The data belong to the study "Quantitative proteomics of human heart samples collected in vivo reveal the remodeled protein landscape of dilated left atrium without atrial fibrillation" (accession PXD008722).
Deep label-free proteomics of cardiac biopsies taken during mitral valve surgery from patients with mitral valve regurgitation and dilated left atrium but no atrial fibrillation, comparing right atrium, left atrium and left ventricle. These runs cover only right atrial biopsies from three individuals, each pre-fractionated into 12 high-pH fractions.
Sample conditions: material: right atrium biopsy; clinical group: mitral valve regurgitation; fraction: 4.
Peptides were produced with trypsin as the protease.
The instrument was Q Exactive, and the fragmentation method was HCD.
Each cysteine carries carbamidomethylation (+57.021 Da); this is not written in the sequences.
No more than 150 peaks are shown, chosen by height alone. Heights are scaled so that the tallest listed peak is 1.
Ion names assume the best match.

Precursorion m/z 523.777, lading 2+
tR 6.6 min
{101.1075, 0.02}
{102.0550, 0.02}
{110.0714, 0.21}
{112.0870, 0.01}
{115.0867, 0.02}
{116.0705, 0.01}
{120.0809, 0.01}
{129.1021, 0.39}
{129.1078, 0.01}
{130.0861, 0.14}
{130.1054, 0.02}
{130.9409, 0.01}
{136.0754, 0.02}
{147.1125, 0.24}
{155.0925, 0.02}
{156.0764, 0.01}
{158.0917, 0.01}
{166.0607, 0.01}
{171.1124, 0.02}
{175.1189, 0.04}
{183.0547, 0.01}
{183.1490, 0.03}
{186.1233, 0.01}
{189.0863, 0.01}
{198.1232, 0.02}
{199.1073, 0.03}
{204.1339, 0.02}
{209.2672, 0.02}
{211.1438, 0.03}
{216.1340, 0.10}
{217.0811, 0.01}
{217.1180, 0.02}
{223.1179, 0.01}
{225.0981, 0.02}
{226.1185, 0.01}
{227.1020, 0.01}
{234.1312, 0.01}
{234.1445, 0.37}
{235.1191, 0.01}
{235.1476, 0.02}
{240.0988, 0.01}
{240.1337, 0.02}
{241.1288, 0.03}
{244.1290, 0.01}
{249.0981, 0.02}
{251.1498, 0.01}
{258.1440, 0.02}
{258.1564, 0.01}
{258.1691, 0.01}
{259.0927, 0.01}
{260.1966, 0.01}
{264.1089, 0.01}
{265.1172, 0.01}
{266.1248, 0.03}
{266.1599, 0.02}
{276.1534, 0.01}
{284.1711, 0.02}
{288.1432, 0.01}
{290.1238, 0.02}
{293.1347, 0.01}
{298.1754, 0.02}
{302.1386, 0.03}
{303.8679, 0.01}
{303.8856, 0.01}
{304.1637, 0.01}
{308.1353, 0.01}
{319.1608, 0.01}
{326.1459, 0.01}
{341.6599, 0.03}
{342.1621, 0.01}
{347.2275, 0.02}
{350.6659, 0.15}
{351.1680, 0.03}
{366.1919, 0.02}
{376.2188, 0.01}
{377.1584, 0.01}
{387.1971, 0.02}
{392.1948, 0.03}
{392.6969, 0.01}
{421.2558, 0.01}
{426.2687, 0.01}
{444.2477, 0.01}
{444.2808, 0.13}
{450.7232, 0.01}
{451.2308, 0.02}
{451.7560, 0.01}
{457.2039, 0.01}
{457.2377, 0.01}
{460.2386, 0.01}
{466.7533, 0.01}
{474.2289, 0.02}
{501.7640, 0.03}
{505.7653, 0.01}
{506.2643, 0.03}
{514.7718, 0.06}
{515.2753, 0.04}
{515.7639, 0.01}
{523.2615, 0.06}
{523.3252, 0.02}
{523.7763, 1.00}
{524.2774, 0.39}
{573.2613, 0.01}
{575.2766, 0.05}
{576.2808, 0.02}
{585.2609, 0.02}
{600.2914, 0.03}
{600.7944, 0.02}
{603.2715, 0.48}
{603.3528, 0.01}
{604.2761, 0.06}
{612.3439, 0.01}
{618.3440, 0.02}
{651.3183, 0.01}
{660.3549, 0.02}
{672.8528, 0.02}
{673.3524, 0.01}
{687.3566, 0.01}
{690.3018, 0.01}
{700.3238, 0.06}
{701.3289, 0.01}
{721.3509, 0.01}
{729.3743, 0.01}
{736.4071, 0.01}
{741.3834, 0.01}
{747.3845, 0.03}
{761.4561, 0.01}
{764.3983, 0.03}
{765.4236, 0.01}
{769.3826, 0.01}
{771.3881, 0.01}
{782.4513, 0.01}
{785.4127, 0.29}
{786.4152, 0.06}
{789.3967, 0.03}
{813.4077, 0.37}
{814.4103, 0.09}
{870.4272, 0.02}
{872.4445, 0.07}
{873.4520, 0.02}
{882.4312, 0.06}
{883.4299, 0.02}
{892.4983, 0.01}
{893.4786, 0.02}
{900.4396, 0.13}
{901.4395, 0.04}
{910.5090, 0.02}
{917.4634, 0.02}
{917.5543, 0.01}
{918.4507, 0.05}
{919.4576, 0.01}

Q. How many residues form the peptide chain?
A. 9 residues.

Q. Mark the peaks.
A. 147.1125 -> y1, 234.1445 -> y2, 347.2275 -> y3, 444.2808 -> y4, 660.3549 -> y6, 789.3967 -> y7, 258.1564 -> b2, 387.1971 -> b3, 474.2289 -> b4, 603.2715 -> b5, 302.1386 -> b5++, 700.3238 -> b6, 350.6659 -> b6++, 813.4077 -> b7, 900.4396 -> b8, 450.7232 -> b8++, 129.1021 -> y1-H2O, 130.0861 -> y1-NH3, 216.1340 -> y2-H2O, 217.1180 -> y2-NH3, 426.2687 -> y4-H2O, 771.3881 -> y7-H2O, 241.1288 -> b2-NH3, 457.2039 -> b4-NH3, 585.2609 -> b5-H2O, 293.1347 -> b5-H2O++, 341.6599 -> b6-H2O++, 882.4312 -> b8-H2O, 575.2766 -> a5, 785.4127 -> a7, 872.4445 -> a8, 514.7718 -> precursor-H2O++, 523.7763 -> precursor++, 183.1490 -> internal PL-CO, 189.0863 -> internal ES-CO, 199.1073 -> internal EP-CO, 211.1438 -> internal PL, 217.0811 -> internal ES, 227.1020 -> internal EP, 298.1754 -> internal PLS, 101.1075 -> imm. K, 102.0550 -> imm. E, 112.0870 -> imm. R-NH3, 130.1054 -> y1-H2O isotope, 235.1476 -> y2 isotope, 342.1621 -> b6-H2O++ isotope, 351.1680 -> b6++ isotope, 515.2753 -> precursor-H2O++ isotope, 524.2774 -> precursor++ isotope, 576.2808 -> a5 isotope, 604.2761 -> b5 isotope, 701.3289 -> b6 isotope, 786.4152 -> a7 isotope, 814.4103 -> b7 isotope, 873.4520 -> a8 isotope, 883.4299 -> b8-H2O isotope, 901.4395 -> b8 isotope

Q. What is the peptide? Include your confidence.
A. TRESEPLSK
ID confidence: 0.99

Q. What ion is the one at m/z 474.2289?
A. m/z 474.2289 is identified as b4, representing the first 4 residues (TRES), charge 1+.

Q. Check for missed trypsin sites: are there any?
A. 1: after R2.

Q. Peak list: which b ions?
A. b2, b3, b4, b5, b6, b7 and b8.